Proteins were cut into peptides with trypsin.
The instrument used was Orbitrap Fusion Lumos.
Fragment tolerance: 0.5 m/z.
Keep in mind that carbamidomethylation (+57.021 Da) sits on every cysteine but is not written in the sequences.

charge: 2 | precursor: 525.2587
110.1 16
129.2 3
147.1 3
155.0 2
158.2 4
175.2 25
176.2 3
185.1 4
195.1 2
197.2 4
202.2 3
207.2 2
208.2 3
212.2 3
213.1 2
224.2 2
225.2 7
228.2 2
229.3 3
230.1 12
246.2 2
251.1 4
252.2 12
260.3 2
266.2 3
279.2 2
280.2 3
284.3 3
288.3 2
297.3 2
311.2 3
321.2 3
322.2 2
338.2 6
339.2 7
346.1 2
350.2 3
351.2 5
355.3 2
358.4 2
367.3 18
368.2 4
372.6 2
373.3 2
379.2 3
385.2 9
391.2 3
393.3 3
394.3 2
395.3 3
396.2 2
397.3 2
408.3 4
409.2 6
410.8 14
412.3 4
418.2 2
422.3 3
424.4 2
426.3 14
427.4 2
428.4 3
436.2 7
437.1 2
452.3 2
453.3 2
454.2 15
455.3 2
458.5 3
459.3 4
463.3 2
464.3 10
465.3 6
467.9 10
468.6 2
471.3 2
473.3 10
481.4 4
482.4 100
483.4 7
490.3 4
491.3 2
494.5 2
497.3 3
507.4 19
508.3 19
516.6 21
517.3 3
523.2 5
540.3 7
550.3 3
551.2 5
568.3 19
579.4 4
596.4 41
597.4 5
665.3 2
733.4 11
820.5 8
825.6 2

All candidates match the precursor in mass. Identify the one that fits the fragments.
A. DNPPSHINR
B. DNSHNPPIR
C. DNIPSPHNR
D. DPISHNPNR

DNSHNPPIR, listed as B. b and y ion matches: 6 for A, 15 for B, 7 for C and 4 for D.

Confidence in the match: near certain
Assigned peaks: 175.2 (y1), 288.3 (y2), 385.2 (y3), 482.4 (y4), 596.4 (y5), 733.4 (y6), 820.5 (y7), 410.8 (y7++), 467.9 (y8++), 230.1 (b2), 454.2 (b4), 568.3 (b5), 665.3 (b6), 579.4 (y5-NH3), 212.2 (b2-H2O), 436.2 (b4-H2O), 550.3 (b5-H2O), 551.2 (b5-NH3), 202.2 (a2), 367.3 (y3-H2O or y6++), 516.6 (precursor-H2O++), 110.1 (imm(H)), 455.3 (b4 isotope), 483.4 (y4 isotope), 597.4 (y5 isotope)